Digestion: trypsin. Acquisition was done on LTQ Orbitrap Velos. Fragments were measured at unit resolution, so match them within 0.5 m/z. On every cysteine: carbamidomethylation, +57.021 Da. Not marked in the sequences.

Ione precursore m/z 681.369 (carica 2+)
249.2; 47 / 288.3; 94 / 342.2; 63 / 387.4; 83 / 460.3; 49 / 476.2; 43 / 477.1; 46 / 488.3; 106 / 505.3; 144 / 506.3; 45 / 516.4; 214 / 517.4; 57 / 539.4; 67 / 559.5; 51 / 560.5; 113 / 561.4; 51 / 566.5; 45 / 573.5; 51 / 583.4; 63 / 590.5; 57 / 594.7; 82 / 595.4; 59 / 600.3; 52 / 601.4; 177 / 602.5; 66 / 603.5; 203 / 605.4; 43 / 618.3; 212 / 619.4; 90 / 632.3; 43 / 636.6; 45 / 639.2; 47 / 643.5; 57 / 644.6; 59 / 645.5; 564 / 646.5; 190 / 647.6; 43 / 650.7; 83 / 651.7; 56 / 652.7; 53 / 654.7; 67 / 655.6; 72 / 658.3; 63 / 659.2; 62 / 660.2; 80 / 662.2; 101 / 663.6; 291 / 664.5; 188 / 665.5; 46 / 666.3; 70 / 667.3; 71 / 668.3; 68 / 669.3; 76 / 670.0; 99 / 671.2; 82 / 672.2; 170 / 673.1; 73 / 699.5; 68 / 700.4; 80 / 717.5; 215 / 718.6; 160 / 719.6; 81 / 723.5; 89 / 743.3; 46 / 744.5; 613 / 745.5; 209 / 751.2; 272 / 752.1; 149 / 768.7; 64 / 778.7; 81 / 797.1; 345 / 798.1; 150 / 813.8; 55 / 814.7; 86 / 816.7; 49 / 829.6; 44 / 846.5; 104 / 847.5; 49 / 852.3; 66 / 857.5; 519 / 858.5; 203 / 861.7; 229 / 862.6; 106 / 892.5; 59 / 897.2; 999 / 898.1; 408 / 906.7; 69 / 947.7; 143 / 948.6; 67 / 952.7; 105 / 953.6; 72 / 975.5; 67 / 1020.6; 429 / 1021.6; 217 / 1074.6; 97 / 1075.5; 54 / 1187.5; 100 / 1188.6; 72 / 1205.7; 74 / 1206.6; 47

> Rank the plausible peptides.
GVGQYLVEEVIR (prob. 0.99)

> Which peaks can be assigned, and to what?
288.3 -> y2, 342.2 -> b4, 387.4 -> y3, 488.3 -> b5-NH3, 505.3 -> b5, 506.3 -> b5 isotope, 516.4 -> y4, 517.4 -> y4 isotope, 601.4 -> b6-NH3, 602.5 -> b6-NH3 isotope, 603.5 -> y10++, 618.3 -> b6, 619.4 -> b6 isotope, 645.5 -> y5, 646.5 -> y5 isotope, 699.5 -> b7-H2O, 700.4 -> b7-NH3, 717.5 -> b7, 744.5 -> y6, 745.5 -> y6 isotope, 846.5 -> b8, 847.5 -> b8 isotope, 857.5 -> y7, 858.5 -> y7 isotope, 975.5 -> b9, 1020.6 -> y8, 1021.6 -> y8 isotope, 1074.6 -> b10, 1075.5 -> b10 isotope, 1205.7 -> y10, 1206.6 -> y10 isotope

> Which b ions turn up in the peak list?
b4, b5, b6, b7, b8, b9 and b10.